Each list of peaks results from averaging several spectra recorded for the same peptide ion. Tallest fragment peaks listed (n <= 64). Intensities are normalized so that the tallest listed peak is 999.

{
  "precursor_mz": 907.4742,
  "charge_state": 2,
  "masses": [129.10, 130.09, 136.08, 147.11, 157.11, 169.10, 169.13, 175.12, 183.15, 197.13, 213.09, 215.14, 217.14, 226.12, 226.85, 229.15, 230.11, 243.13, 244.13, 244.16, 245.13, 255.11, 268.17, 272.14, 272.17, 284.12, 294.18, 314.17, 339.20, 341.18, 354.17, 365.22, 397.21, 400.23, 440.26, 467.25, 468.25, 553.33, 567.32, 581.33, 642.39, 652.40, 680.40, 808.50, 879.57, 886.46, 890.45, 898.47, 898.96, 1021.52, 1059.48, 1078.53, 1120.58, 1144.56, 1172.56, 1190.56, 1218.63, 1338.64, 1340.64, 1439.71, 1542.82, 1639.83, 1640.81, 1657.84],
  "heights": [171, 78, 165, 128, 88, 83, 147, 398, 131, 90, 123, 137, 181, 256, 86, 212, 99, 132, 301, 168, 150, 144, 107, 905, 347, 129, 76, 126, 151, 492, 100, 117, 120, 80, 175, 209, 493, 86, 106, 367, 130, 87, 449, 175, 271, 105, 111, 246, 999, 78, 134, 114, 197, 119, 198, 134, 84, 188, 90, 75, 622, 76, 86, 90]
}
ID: RDPLNSMMNIPAVLSR (confidence 99%)
Monoisotopic mass: 1812.9339 Da | Matched intensity: 37% | Bond coverage: 8 of 15 | Protein: NADH-quinone oxidoreductase subunit L (nuoL, P33607) | Protein positions: 562-577 | Residues the ladder does not order: P3-N5, S6-N9, P11-A12, L14-S15
Fragment matches: 898.96: prec-NH3++, 272.14: b2, 1542.82: y14, 175.12: y1, 898.47: prec-H2O++, 1172.56: b10, 255.11: b2-NH3, 1059.48: b9, 642.39: y6, 1144.56: a10, 268.17: int(PAV), 1657.84: y15, 1340.64: b12, 157.11: y1-H2O, 1640.81: y15-NH3, 1218.63: y11, 1639.83: b15, 1439.71: b13

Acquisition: The sample comes from Escherichia coli. Precursors were fragmented using HCD.